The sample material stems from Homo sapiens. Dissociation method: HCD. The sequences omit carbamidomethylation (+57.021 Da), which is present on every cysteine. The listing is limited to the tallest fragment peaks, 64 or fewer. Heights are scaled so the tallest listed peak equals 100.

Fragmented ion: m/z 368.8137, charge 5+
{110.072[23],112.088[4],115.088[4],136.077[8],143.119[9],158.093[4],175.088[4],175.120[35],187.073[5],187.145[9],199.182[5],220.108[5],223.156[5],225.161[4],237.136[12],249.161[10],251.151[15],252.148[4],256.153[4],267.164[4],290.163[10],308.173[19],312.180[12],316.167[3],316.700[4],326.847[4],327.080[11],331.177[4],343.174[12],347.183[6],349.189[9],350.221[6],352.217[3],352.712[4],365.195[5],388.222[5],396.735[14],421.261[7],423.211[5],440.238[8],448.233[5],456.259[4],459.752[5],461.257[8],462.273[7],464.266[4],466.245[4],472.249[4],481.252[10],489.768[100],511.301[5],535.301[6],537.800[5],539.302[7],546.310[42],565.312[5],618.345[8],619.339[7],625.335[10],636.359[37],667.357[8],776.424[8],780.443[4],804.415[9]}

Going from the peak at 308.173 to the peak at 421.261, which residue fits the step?
A difference of 113.088 is observed; it matches leucine or isoleucine (L/I), residue mass 113.084.

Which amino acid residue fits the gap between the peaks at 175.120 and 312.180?
A gap of 137.060 fits histidine (H), residue mass 137.059.

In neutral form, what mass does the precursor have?
With 1.00728 as the proton mass, (m/z − 1.00728) × 5 = 1839.032 Da.

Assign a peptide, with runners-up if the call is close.
AVHLNTLLGERPVQHR
How sure: high
Competing matches: -

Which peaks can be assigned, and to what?
immonium H (110.072), immonium R-NH3 (112.088), a2 (143.119), y1-NH3 (158.093), y1 (175.120), internal GE (187.073), internal HL-CO (223.156), internal VH (237.136), internal HL (251.151), b3-H2O (290.163), b3 (308.173), y2 (312.180), y8^3+ (326.847), internal GER (343.174), internal VHL (350.221), internal HLN (365.195), y6-NH3^2+ (388.222), y6^2+ (396.735), b4 (421.261), y3-NH3 (423.211), y3 (440.238), internal LGER (456.259), y7^2+ (461.257), internal VHLN (464.266), internal HLNT (466.245), y8-NH3^2+ (481.252), y8^2+ (489.768), b5 (535.301), y9-NH3^2+ (537.800), y9^2+ (546.310), b6-H2O (618.345), y5-NH3 (619.339), y5 (636.359)

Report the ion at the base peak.
m/z: 489.768 | Ion: y8^2+ | Description: the last 8 residues (GERPVQHR), charge 2+

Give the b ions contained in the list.
b3, b4 and b5.

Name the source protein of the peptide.
Macrophage-capping protein (CAPG, P40121), residues 81 to 96.